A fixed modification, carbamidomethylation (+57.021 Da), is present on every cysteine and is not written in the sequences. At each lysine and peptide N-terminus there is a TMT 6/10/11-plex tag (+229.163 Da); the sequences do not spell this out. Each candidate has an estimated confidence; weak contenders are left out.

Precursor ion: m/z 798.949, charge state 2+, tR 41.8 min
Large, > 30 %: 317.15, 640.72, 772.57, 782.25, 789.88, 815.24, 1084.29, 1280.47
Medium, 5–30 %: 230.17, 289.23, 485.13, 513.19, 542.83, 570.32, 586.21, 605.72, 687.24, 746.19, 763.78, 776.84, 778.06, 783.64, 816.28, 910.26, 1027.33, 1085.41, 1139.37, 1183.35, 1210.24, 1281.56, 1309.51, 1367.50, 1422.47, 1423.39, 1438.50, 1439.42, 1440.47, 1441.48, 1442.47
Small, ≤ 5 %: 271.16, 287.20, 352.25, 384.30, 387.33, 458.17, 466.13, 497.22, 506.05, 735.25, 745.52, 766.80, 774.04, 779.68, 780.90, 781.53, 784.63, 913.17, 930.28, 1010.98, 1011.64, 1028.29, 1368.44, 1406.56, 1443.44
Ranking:
#1 SPVGPDQTQAVIR	99%
Modified residues: only the fixed ones
Elemental formula: C66[13C]4H118N19[15N]O22
Bonds covered: 11 of 12
Species: Mus musculus
Measured neutral mass: 1595.883 Da
Annotated peaks: 317.15: b1 | 458.17: y4 | 485.13: a3 | 513.19: b3 | 542.83: y10++ | 570.32: b4 | 586.21: y5 | 640.72: y12++ | 687.24: y6 | 782.25: b6 | 789.88: p-H2O++ | 815.24: y7 | 816.28: y7 13C | 910.26: b7 | 913.17: y8-NH3 | 930.28: y8 | 1027.33: y9 | 1028.29: y9 13C | 1084.29: y10 | 1085.41: y10 13C | 1139.37: b9 | 1183.35: y11 | 1280.47: y12 | 1281.56: y12 13C | 1309.51: b11 | 1422.47: b12 | 1423.39: b12 13C

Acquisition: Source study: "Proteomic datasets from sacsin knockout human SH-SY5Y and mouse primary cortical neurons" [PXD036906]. Sample source (organism): Mus musculus. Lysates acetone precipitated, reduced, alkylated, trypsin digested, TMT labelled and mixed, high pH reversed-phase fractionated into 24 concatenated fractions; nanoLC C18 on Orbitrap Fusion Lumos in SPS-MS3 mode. The protease here was trypsin. Which fragmentation method? CID. Fragment tolerance: 0.5 m/z.